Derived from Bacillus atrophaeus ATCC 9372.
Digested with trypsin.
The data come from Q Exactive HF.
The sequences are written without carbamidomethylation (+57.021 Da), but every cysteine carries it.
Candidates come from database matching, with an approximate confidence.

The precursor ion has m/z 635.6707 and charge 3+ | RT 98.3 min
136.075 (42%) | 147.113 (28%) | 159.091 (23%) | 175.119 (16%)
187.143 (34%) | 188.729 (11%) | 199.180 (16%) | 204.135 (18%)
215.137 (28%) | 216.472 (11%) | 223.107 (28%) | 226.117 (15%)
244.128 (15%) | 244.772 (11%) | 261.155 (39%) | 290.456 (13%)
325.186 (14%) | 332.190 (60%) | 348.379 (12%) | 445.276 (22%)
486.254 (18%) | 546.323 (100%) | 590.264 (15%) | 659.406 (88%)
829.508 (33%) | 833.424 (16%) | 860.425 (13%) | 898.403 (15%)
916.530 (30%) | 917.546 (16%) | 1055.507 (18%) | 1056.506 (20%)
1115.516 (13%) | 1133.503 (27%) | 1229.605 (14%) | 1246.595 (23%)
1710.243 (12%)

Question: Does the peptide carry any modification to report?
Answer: None.

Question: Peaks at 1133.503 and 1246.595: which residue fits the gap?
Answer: The spacing comes out at 113.092. That corresponds to leucine or isoleucine (L/I), residue mass 113.084.

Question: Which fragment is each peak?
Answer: {"147.113": "y1", "204.135": "y2", "261.155": "y3", "332.190": "y4", "445.276": "y5", "546.323": "y6", "659.406": "y7", "829.508": "y9", "916.530": "y10", "244.128": "b2", "486.254": "b4", "860.425": "b7", "1133.503": "b10", "1246.595": "b11", "226.117": "b2-H2O", "1115.516": "b10-H2O", "187.143": "int. IT-CO", "215.137": "int. IT", "159.091": "immonium W"}

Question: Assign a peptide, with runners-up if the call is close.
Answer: KDEIWTSESGLITIAGGK
Estimated probability: 99%

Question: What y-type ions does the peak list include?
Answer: y1, y2, y3, y4, y5, y6, y7, y9 and y10.

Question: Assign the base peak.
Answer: Ion y6 is the peak at m/z 546.323: the last 6 residues (TIAGGK), charge 1+.

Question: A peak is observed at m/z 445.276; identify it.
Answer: m/z 445.276 is y5: the last 5 residues (IAGGK), charge 1+.